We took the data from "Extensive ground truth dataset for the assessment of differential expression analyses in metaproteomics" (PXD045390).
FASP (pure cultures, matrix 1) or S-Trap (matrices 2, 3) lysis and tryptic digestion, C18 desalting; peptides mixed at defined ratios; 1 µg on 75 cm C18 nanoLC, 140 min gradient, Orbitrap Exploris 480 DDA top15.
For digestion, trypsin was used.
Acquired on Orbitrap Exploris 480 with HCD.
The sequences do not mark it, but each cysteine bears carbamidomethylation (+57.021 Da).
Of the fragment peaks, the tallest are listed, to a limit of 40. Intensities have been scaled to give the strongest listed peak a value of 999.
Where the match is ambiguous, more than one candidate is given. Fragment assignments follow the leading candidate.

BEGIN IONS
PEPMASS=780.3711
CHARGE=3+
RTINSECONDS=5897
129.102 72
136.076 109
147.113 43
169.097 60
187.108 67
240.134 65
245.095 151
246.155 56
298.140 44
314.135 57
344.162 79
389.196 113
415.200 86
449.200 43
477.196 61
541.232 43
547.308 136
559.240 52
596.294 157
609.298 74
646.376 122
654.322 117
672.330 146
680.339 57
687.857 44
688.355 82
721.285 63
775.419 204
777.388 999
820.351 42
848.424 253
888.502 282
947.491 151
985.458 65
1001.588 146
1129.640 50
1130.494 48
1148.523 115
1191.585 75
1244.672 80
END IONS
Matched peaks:
246.155  y2+ +AR
609.298  y5+ +YAE
680.339  y6+ +A
777.388  y7+ +P
389.196  y7++
848.424  y8+ +A
947.491  y9+ +V
1191.585  y11+ +PM(ox)
596.294  y11++
672.330  b5+
985.458  b8+ +PTD
1148.523  b9+ +Y
240.134  b2-H2O+
654.322  b5-H2O+
169.097  internal-AP
245.095  internal-PM(ox)
314.135  internal-PTD
344.162  internal-PM(ox)V
415.200  internal-WDL
477.196  internal-PTDY
721.285  internal-PTDYPM(ox)
136.076  imm. Y
Leading candidate: EKWDLPTDYPM(ox)VAPAYAEAR - 90%
Mass error: -1.1 ppm | Matched intensity: 66% | Bonds covered: 9 of 19 | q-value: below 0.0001 | Precursor neutral mass: 2338.091 Da
Probably mixed in: VSEDQLLEVGTEIK (2+, m/z 780.41): y1+ 147.113, b2+ 187.108, y5+ 547.308, y6+ 646.376, y7+ 775.419, y8+ 888.502, y9+ 1001.588, y10+ 1129.640, y11+ 1244.672